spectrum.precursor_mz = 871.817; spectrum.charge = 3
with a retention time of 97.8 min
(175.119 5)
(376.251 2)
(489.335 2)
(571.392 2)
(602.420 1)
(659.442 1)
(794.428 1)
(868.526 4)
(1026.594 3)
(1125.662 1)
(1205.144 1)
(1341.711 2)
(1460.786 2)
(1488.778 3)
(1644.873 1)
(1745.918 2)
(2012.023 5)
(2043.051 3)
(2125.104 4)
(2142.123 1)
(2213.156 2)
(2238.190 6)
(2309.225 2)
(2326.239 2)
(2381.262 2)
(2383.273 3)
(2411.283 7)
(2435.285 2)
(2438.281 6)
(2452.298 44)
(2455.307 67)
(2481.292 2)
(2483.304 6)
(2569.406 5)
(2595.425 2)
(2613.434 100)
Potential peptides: no reliable match

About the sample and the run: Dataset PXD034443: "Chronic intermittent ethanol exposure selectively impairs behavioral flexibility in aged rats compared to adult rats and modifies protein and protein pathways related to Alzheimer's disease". Organism of origin: Rattus norvegicus. Sample conditions: material: hippocampus; time: aged (70 weeks old at start); tmt mix: ethanol gavage and water gavage rats; fraction: 19. Cleavage enzyme: trypsin. Analysis was carried out on Q Exactive HF.